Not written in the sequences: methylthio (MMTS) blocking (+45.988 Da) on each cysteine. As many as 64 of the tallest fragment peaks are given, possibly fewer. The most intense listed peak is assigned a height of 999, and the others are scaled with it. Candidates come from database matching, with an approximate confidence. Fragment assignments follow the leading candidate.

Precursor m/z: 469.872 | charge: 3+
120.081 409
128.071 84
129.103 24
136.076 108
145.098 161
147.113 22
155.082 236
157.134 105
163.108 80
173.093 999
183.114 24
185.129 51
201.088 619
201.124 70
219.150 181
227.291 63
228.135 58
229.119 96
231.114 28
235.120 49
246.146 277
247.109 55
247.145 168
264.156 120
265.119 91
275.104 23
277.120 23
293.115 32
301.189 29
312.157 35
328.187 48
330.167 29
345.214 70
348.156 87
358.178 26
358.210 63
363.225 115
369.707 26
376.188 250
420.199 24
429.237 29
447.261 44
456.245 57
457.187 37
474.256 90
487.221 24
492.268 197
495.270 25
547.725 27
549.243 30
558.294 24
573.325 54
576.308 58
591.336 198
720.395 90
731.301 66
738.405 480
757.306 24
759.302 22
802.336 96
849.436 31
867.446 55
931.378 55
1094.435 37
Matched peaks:
147.113  y1 +K
301.189  y3 +PG
358.210  y4 +G
495.270  y5 +H
731.301  y7 +SC
802.336  y8 +A
931.378  y9 +E
1094.435  y10 +Y
547.725  y10^2
185.129  b2 +LA
129.103  y1-H2O
457.187  y9-H2O^2
157.134  a2
136.076  Y immonium
Call: LAEYEASCHGPGK
Match confidence: 0.90
Close rivals: nothing close
Modified residues: only the fixed ones
Elemental formula: C59H90N16O20S2
Share of listed intensity explained: 11%
Order taken from the database: L1-A2, S7-C8, P11-G12

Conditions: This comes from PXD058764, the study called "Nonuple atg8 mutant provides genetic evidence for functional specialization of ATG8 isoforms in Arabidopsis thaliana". Source organism: Arabidopsis thaliana. Experimental condition: strain: Col-0; material: seedlings, 7-day-old; extract: streptavidin pull-down of biotinylated proteins, on-bead trypsin digest. Protein cleavage by trypsin. The measurements used Orbitrap Exploris 480 as the mass spectrometer and HCD for fragmentation.